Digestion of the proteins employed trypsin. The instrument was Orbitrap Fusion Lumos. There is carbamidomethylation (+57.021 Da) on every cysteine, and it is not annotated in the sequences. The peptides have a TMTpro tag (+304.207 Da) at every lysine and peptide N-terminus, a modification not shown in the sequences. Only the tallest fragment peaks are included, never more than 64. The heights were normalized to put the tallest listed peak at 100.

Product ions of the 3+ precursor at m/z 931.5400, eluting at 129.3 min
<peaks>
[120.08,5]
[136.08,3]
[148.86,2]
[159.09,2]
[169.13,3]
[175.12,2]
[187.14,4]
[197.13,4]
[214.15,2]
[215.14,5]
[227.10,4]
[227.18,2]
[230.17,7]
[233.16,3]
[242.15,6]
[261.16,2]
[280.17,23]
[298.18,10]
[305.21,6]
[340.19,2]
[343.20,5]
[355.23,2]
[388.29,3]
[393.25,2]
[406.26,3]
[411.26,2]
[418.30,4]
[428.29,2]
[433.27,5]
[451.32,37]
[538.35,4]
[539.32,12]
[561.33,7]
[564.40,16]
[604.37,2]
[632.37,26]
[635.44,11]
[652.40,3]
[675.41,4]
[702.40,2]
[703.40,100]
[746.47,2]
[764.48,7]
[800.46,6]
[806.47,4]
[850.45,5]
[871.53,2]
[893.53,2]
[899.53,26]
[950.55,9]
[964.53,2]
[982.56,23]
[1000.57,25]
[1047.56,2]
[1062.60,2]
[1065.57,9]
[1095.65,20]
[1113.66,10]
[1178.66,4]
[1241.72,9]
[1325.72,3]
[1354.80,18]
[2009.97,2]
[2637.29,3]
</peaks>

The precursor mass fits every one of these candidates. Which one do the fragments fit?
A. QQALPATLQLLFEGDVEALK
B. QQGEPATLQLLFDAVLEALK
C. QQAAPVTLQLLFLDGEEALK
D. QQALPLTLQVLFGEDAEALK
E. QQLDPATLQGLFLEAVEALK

C, namely QQAAPVTLQLLFLDGEEALK. Matched b and y ions: 7 for A, 6 for B, 19 for C, 8 for D and 6 for E.

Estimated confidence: 99%
Annotation: 451.32 (y_1); 564.40 (y_2); 635.44 (y_3); 764.48 (y_4); 893.53 (y_5); 950.55 (y_6); 1065.57 (y_7); 1178.66 (y_8); 1325.72 (y_9); 433.27 (b_1); 561.33 (b_2); 632.37 (b_3); 703.40 (b_4); 800.46 (b_5); 899.53 (b_6); 1000.57 (b_7); 1113.66 (b_8); 1241.72 (b_9); 1354.80 (b_10); 746.47 (y_4-H2O); 1047.56 (y_7-H2O); 982.56 (b_7-H2O); 1095.65 (b_8-H2O); 604.37 (a_3); 675.41 (a_4); 871.53 (a_6); 169.13 (internal PV-CO); 187.14 (internal TL-CO); 197.13 (internal PV); 214.15 (internal LQ-CO); 215.14 (internal TL); 227.18 (internal LL); 233.16 (internal LF-CO); 242.15 (internal LQ); 261.16 (internal LF); 280.17 (internal PVT-H2O); 298.18 (internal PVT); 343.20 (internal TLQ); 355.23 (internal LQL); 411.26 (internal PVTL); 539.32 (internal PVTLQ); 652.40 (internal PVTLQL); 120.08 (Imm-F); 305.21 (intact tag)